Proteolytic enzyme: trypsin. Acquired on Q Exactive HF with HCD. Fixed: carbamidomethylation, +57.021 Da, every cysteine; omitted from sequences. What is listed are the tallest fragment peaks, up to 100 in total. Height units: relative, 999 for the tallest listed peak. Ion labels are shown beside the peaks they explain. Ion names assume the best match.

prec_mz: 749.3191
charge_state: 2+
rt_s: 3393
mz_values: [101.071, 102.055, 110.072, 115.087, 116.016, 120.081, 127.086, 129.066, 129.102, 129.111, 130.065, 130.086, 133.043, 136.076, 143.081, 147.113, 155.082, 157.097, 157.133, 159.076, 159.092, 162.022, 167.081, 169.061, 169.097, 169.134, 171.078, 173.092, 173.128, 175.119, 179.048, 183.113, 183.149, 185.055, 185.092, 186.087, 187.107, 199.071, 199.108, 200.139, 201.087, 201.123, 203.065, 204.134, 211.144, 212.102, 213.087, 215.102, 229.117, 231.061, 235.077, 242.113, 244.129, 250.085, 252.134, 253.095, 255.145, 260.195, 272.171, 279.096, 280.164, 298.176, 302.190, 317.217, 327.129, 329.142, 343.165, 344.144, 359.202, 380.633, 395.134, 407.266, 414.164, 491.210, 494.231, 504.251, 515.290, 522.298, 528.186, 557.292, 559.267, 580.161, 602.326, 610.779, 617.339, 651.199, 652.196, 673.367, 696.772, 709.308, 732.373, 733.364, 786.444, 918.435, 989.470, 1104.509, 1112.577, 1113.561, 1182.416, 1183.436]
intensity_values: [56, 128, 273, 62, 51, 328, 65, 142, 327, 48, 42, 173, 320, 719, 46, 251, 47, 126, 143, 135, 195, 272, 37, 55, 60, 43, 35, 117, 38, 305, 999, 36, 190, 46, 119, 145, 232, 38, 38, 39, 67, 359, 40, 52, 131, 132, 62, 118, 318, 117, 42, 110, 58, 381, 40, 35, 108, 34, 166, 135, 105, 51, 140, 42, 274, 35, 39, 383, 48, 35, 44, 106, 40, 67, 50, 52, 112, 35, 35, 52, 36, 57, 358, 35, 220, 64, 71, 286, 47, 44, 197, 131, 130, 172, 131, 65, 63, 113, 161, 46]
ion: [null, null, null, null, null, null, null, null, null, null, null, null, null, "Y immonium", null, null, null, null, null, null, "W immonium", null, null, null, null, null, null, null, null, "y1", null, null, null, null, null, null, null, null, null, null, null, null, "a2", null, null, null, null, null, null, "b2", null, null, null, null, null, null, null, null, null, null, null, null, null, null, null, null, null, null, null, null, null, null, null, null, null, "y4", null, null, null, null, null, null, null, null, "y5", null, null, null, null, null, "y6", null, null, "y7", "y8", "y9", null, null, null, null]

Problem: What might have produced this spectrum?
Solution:
  DDYDAWDLTNNR (firm, 99%)

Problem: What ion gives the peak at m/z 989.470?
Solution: Peak at m/z 989.470, assigned y8: the last 8 residues (AWDLTNNR), charge 1+.

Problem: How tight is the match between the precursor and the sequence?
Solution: Calculated m/z: 749.3157; error: +4.6 ppm.